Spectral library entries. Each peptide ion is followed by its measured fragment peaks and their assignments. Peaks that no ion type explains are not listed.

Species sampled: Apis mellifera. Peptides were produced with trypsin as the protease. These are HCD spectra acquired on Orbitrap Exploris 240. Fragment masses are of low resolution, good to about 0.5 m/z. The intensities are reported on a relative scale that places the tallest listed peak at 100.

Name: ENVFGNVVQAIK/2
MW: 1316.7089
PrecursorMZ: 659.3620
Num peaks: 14
120.22 70 immonium F
129.19 26 y1-H2O+
130.20 37 y1-NH3+
147.24 37 y1+
216.22 38 a2+
226.16 62 b2-H2O+
244.18 100 b2+
260.24 19 y2+
325.26 28 b3-H2O+
331.32 22 y3+
343.20 23 b3+
442.32 18 y4-NH3+
459.32 23 y4+
828.54 19 y8+
Posterior probability: 0.99

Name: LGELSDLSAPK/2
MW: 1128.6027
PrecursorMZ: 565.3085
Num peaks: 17
129.15 22 y1-H2O+
143.21 16 a2+
147.19 21 y1+
171.20 63 b2+
226.18 17 y2-H2O+
244.23 100 y2+
272.23 15 a3+
300.24 52 b3+
315.30 26 y3+
385.20 13 y4-NH3+ or a4+
402.33 23 y4+
515.37 24 y5+
717.50 54 y7+
718.42 15 y7+ 13C
830.55 27 y8+
1016.66 32 y10+
1017.63 17 y10+ 13C
Posterior probability: 0.99

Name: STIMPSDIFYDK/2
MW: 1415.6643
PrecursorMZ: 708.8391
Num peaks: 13
120.13 14 immonium F
129.15 16 y1-H2O+
136.13 39 immonium Y
147.24 13 y1+
161.18 13 a2+
171.18 21 b2-H2O+
189.10 26 b2+
262.21 23 y2+
284.25 100 b3-H2O+
302.23 31 b3+
425.29 22 y3+
572.31 22 y4+
984.59 25 y8+
Posterior probability: 0.99

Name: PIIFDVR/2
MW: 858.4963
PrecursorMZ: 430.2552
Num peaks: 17
120.20 4 immonium F
158.19 5 y1-NH3+
175.21 19 y1+
183.22 72 a2+
211.23 21 b2+
257.21 9 y2-NH3+
274.28 100 y2+
324.28 2 b3+
372.21 4 y3-NH3+
389.27 4 y3+
519.27 3 y4-NH3+
536.37 7 y4+
537.35 2 y4+ 13C
649.42 23 y5+
650.38 10 y5+ 13C
762.56 9 y6+
763.56 6 y6+ 13C
Posterior probability: 0.99